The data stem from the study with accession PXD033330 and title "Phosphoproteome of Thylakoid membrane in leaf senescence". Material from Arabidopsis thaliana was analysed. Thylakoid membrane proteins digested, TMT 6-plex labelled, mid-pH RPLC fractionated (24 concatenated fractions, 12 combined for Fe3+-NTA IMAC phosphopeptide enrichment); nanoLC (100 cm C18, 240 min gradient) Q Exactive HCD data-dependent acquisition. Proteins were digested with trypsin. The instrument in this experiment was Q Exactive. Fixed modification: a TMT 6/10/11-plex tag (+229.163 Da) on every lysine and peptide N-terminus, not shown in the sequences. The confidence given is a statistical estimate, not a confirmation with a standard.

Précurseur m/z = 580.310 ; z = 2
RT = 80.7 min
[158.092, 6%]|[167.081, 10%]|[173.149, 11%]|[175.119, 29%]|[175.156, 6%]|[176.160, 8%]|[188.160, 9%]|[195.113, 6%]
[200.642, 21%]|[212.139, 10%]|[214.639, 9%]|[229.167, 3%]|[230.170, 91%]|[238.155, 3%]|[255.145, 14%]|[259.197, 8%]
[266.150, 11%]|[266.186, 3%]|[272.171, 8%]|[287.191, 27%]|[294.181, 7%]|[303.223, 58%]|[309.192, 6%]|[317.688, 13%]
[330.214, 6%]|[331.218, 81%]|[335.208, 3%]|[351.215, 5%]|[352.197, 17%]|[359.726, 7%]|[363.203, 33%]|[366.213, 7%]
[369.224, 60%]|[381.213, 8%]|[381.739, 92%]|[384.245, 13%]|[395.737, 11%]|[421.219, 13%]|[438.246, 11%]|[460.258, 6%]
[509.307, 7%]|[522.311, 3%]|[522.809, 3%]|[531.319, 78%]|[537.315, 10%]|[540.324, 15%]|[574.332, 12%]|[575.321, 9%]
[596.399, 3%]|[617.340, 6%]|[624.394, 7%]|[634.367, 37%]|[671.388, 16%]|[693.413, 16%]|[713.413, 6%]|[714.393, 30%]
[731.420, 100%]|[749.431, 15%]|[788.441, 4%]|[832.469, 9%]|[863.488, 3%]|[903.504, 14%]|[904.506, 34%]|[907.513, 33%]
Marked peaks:
| m/z | ion |
|---|---|
| 175.12 | y1 |
| 272.17 | y2 |
| 369.22 | y3 |
| 331.22 | b1 |
| 624.39 | b4 |
| 158.09 | y1-17 |
| 255.15 | y2-17 |
| 351.22 | y3-18 |
| 352.20 | y3-17 |
| 438.25 | y4-98 |
| 537.32 | y5-98 |
| 634.37 | y6-98 |
| 317.69 | y6-98^2 |
| 731.42 | y7-98 |
| 366.21 | y7-98^2 |
| 693.41 | b5-98 |
| 303.22 | a1 |
| 596.40 | a4 |
| 531.32 | prec-98^2 |
| 195.11 | PP internal |
| 294.18 | PPV internal |
| 230.17 | tag ion |
Possible identities:
* TPPVS[Phospho]PPR - confident, 99%
Calculated mass: 1158.6001 Da
Bonds covered: 5 of 7
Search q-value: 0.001
Neutral mass: 1158.605 Da
Residues whose order the peaks leave open: P2-V4